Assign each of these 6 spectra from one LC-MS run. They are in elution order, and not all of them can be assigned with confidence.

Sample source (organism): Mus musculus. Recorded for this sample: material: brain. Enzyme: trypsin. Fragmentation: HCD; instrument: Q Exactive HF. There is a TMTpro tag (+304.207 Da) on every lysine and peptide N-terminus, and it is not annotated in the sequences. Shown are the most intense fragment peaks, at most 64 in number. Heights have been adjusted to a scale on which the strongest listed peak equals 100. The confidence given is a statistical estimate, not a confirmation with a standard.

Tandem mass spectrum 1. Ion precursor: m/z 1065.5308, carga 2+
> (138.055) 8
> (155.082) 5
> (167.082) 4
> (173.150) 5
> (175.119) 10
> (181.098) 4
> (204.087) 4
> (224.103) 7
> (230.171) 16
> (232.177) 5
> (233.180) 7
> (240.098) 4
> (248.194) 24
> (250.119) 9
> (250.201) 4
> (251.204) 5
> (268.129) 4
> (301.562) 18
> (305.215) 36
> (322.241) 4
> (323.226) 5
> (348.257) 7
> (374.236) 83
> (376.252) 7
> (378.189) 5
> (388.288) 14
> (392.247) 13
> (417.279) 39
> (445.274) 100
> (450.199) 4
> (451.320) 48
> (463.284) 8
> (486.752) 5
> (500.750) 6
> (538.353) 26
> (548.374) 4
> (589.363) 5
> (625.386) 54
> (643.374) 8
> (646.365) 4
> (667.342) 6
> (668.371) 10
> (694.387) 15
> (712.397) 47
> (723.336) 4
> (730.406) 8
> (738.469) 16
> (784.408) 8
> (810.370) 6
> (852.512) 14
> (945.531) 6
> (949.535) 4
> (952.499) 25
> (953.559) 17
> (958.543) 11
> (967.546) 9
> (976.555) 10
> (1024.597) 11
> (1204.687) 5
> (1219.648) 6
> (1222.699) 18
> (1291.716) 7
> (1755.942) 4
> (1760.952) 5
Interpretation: SAPT[Phospho]S[Phospho]PTATNISSK
Estimated probability: 80%
Other possibilities: S[Phospho]APTS[Phospho]PTATNISSK, 5%
Positional isomers that this scan does not fully resolve.
Fragment annotation under the best match: 451.32 [y1]; 538.35 [y2]; 625.39 [y3]; 738.47 [y4]; 852.51 [y5]; 953.56 [y6]; 1024.60 [y7]; 1222.70 [y9]; 392.25 [b1]; 463.28 [b2]; 1204.69 [y9-H2O]; 1291.72 [y10-H3PO4]; 646.37 [y10-H3PO4²⁺]; 445.27 [b2-H2O]; 643.37 [b4-H3PO4]; 723.34 [b4-H2O]; 810.37 [b5-H3PO4]; 305.22 [whole tag]

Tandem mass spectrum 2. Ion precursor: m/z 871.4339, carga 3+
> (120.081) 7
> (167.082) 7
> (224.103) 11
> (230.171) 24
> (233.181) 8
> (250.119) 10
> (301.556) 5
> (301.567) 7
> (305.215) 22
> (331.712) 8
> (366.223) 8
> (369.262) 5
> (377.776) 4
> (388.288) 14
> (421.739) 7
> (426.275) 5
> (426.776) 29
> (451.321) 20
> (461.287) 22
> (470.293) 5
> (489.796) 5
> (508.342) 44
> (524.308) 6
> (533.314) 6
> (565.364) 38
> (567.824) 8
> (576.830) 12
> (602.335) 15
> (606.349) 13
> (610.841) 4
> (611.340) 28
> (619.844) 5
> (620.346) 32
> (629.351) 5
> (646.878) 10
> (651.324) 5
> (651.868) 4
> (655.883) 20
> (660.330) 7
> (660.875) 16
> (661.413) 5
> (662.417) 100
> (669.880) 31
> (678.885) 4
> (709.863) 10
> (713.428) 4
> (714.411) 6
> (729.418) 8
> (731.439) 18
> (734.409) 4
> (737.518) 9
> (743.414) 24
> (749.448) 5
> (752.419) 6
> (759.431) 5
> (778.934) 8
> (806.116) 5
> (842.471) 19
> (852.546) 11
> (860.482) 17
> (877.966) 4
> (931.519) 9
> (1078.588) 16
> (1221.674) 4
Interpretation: KDS[Phospho]GSSSVFAES[Phospho]PGGK
Estimated probability: 90%
Other possibilities: KDSGS[Phospho]SSVFAES[Phospho]PGGK, 5%
Positional isomers that this scan does not fully resolve.
Fragment annotation under the best match: 451.32 [y1]; 508.34 [y2]; 565.36 [y3]; 662.42 [y4]; 331.71 [y4²⁺]; 737.52 [b1]; 369.26 [b1²⁺]; 852.55 [b2]; 426.78 [b2²⁺]; 731.44 [y5-H3PO4]; 366.22 [y5-H3PO4²⁺]; 860.48 [y6-H3PO4]; 931.52 [y7-H3PO4]; 1078.59 [y8-H3PO4]; 461.29 [b3-H3PO4²⁺]; 489.80 [b4-H3PO4²⁺]; 533.31 [b5-H3PO4²⁺]; 576.83 [b6-H3PO4²⁺]; 620.35 [b7-H3PO4²⁺]; 660.33 [b7-H2O²⁺]; 669.88 [b8-H3PO4²⁺]; 709.86 [b8-H2O²⁺]; 743.41 [b9-H3PO4²⁺]; 778.93 [b10-H3PO4²⁺]; 120.08 [immonium F]; 305.22 [whole tag]

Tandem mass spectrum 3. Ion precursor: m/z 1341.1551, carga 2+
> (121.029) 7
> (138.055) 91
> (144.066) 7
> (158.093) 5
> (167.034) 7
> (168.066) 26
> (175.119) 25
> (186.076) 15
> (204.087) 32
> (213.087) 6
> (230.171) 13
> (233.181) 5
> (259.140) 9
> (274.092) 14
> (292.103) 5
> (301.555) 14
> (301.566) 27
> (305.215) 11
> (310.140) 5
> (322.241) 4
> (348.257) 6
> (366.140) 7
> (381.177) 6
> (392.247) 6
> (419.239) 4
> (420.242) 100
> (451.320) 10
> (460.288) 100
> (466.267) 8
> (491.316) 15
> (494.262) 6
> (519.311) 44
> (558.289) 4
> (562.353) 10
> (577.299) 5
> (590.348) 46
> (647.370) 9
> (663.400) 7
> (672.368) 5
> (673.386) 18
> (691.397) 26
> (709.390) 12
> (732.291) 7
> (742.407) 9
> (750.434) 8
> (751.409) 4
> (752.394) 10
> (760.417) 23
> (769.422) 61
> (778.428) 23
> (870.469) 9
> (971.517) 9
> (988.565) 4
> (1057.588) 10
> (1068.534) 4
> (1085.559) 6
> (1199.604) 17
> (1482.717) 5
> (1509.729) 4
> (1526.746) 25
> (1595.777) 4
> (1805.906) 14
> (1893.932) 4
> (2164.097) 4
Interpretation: DVATSPIS[Phospho]PTENNTTPPDALTR
Estimated probability: 99%
Fragment annotation: 175.12 [y1]; 460.29 [y4]; 672.37 [y6]; 769.42 [y7]; 870.47 [y8]; 971.52 [y9]; 1085.56 [y10]; 1199.60 [y11]; 1526.75 [y14]; 420.24 [b1]; 519.31 [b2]; 590.35 [b3]; 691.40 [b4]; 778.43 [b5]; 988.57 [b7]; 1482.72 [b11]; 158.09 [y1-NH3]; 259.14 [y2-NH3]; 558.29 [y5-NH3]; 751.41 [y7-H2O]; 752.39 [y7-NH3]; 1068.53 [y10-NH3]; 1509.73 [y14-NH3]; 1595.78 [y15-H3PO4]; 1805.91 [y17-H3PO4]; 2164.10 [y21-H3PO4]; 673.39 [b4-H2O]; 760.42 [b5-H2O]; 1057.59 [b8-H3PO4]; 392.25 [a1]; 491.32 [a2]; 562.35 [a3]; 663.40 [a4]; 750.43 [a5]; 213.09 [internal-PD]; 310.14 [internal-PPD]; 381.18 [internal-PPDA]; 494.26 [internal-PPDAL]; 305.22 [whole tag]

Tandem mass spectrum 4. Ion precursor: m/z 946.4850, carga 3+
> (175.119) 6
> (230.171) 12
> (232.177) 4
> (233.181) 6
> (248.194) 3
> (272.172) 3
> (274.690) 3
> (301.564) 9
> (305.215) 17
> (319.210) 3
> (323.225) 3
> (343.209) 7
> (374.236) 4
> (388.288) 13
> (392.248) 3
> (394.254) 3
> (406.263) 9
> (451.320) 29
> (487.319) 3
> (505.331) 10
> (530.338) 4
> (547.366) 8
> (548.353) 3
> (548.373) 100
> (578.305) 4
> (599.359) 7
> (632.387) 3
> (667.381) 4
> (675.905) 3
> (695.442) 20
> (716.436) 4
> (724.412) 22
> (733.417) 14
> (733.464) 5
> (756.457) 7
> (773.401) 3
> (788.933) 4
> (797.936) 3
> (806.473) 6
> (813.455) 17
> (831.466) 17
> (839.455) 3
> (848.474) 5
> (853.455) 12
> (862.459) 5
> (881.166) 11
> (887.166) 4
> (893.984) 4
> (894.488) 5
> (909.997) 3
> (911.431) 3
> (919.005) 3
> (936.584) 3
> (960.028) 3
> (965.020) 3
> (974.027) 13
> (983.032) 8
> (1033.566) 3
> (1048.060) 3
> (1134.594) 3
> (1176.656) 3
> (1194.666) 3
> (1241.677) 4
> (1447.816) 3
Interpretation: SRS[Phospho]VDKS[Phospho]DEELQFPK
Estimated probability: 90%
Other possibilities: S[Phospho]RSVDKS[Phospho]DEELQFPK, 10%
Positional isomers that this scan does not fully resolve.
Fragment annotation under the best match: 451.32 [y1]; 548.37 [y2]; 274.69 [y2²⁺]; 695.44 [y3]; 936.58 [y5]; 1194.67 [y7]; 392.25 [b1]; 548.35 [b2]; 806.47 [y4-NH3]; 1176.66 [y7-H2O]; 530.34 [b2-H2O]; 716.44 [b4-H3PO4]; 831.47 [b5-H3PO4]; 911.43 [b5-H2O]; 632.39 [b6-H3PO4²⁺]; 773.40 [b8-H3PO4²⁺]; 305.22 [whole tag]

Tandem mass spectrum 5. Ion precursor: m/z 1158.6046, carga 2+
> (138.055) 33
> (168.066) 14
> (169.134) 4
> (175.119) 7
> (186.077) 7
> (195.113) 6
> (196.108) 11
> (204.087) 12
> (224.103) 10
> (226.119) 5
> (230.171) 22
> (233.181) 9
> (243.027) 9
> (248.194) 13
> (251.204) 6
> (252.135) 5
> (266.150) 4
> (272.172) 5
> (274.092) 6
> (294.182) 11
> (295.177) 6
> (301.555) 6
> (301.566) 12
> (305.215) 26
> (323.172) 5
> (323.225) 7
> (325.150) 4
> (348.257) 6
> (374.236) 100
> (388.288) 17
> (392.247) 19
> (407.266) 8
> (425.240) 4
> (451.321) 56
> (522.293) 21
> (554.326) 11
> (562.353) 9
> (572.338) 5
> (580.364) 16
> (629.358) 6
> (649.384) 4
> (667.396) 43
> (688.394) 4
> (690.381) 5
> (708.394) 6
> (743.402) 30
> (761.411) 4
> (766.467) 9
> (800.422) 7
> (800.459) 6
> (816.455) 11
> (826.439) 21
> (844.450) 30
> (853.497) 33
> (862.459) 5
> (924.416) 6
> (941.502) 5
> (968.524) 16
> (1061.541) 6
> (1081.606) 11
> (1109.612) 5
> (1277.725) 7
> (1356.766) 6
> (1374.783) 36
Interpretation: SPT[Phospho]GNTPPVIDSVSEK
Estimated probability: 40%
Other possibilities: S[Phospho]PTGNTPPVIDSVSEK, 40%; SPTGNT[Phospho]PPVIDSVSEK, 15%
Positional isomers that this scan does not fully resolve.
Fragment annotation under the best match: 451.32 [y1]; 580.36 [y2]; 667.40 [y3]; 766.47 [y4]; 853.50 [y5]; 968.52 [y6]; 1081.61 [y7]; 1277.73 [y9]; 1374.78 [y10]; 392.25 [b1]; 562.35 [y2-H2O]; 649.38 [y3-H2O]; 1356.77 [y10-H2O]; 572.34 [b3-H3PO4]; 629.36 [b4-H3PO4]; 743.40 [b5-H3PO4]; 844.45 [b6-H3PO4]; 924.42 [b6-H2O]; 941.50 [b7-H3PO4]; 1109.61 [precursor-H3PO4²⁺]; 195.11 [internal-PP]; 294.18 [internal-PPV]; 407.27 [internal-PPVI]; 425.24 [internal-PVID]; 522.29 [internal-PPVID]; 305.22 [whole tag]

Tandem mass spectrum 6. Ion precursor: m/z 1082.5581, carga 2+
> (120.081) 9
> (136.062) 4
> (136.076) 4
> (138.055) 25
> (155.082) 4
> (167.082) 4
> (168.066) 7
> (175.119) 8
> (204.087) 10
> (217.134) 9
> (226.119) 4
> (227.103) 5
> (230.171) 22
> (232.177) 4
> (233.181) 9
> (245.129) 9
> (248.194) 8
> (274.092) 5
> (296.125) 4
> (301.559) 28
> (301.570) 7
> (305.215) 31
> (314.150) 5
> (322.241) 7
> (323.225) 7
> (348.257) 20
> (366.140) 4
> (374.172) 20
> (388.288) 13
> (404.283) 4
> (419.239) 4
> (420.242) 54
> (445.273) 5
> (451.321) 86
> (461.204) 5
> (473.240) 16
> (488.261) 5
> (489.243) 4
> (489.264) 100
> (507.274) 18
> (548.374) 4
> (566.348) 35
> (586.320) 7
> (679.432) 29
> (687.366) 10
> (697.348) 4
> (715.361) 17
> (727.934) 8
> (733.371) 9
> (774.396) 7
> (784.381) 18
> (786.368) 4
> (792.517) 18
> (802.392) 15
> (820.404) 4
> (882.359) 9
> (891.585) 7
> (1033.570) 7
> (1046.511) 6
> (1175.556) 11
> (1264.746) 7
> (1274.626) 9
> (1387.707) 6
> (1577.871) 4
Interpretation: DSPES[Phospho]PFEVIIDK
Estimated probability: 60%
Other possibilities: DS[Phospho]PESPFEVIIDK, 40%
Positional isomers that this scan does not fully resolve.
Fragment annotation under the best match: 451.32 [y1]; 566.35 [y2]; 679.43 [y3]; 792.52 [y4]; 891.59 [y5]; 1264.75 [y8]; 420.24 [b1]; 507.27 [b2]; 733.37 [b4]; 489.26 [b2-H2O]; 586.32 [b3-H2O]; 715.36 [b4-H2O]; 802.39 [b5-H3PO4]; 882.36 [b5-H2O]; 1046.51 [b7-H3PO4]; 1175.56 [b8-H3PO4]; 1274.63 [b9-H3PO4]; 1387.71 [b10-H3PO4]; 1033.57 [precursor-H3PO4²⁺]; 217.13 [internal-PF-CO]; 227.10 [internal-PE]; 245.13 [internal-PF]; 374.17 [internal-PFE]; 473.24 [internal-PFEV]; 120.08 [immonium F]; 305.22 [whole tag]